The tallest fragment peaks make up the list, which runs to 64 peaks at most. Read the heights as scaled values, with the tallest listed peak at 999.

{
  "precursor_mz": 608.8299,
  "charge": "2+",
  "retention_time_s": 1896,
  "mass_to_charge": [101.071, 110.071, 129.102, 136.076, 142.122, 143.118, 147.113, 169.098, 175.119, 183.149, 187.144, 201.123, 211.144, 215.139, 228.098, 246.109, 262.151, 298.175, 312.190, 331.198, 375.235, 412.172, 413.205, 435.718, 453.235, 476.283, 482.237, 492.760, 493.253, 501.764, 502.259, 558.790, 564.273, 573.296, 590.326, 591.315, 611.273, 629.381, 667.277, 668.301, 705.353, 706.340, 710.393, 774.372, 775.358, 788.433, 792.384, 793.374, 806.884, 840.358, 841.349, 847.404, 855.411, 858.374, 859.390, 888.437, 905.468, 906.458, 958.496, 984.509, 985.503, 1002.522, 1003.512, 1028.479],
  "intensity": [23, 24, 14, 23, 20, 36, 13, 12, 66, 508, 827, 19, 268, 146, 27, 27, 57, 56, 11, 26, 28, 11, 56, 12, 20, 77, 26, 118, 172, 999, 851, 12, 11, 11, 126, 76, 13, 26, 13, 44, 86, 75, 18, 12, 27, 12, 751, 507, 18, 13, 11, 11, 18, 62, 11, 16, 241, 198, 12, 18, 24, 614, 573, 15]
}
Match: TIPLSDNTISR, 99%
PTMs: none | Chemical formula: C51H89N15O19 | Theoretical neutral mass: 1215.6459 Da | Backbone bonds with an ion: 9 of 10 | Order taken from the database: T1-I2
Fragment matches:
175.12 y1
183.15 int. IP-CO
187.14 a2
201.12 int. LS
211.14 int. IP
215.14 b2
262.15 y2
298.18 int. PLS
312.19 b3
375.24 y3
413.21 int. PLSD
453.24 y8++
476.28 y4
492.76 y9-H2O++
493.25 y9-NH3++
501.76 y9++
573.30 y5-NH3
590.33 y5
705.35 y6
774.37 y7-H2O
775.36 y7-NH3
792.38 y7
888.44 y8-NH3
905.47 y8
984.51 y9-H2O
985.50 y9-NH3
1002.52 y9

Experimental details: Recorded for this sample: run type: standard. The technique used to fragment the peptides was HCD. Source: synthetic peptides.